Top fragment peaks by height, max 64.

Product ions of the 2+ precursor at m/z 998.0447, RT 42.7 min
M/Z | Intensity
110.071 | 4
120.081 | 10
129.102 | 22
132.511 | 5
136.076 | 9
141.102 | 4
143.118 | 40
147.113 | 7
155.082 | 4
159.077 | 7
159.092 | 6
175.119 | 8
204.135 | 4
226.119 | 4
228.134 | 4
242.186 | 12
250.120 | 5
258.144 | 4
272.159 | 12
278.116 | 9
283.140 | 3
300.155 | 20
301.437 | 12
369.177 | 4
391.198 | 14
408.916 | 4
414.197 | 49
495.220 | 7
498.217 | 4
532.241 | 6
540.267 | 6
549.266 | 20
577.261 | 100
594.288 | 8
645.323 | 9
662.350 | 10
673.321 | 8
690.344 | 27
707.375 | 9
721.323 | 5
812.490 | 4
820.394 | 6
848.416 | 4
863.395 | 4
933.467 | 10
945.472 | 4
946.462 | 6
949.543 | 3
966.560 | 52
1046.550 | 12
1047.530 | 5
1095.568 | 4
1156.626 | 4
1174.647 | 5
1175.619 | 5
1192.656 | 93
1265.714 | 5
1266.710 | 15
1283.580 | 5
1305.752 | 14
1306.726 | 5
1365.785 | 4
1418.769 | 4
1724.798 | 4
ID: [Carbamidomethyl]-LENYLIPEPGPNEVLLK [fair] or LE[Carbamidomethyl]NYLIPEPGPNEVLLK [speculative]
Localization is not certain.
Observed mass: 1994.075 Da
Ions assigned under the best match:
129.102  y1-H2O+
136.076  immonium Y
143.118  a1+
147.113  y1+
155.082  internal-PG
242.186  y2-H2O+
250.120  internal-NY-CO
272.159  a2+
278.116  internal-NY
300.155  b2+
391.198  internal-NYL
414.197  b3+
495.220  internal-PGPNE
549.266  a4+
577.261  b4+
594.288  internal-PGPNEV
662.350  a5+
673.321  b5-NH3+
690.344  b5+
812.490  y7+
949.543  y9-NH3+
966.560  y9+
1174.647  y11-H2O+
1192.656  y11+
1305.752  y12+

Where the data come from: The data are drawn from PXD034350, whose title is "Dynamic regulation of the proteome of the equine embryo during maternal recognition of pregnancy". The biological source of the sample is Equus caballus. Protease: trypsin. Run on Q Exactive HF, fragmented with HCD.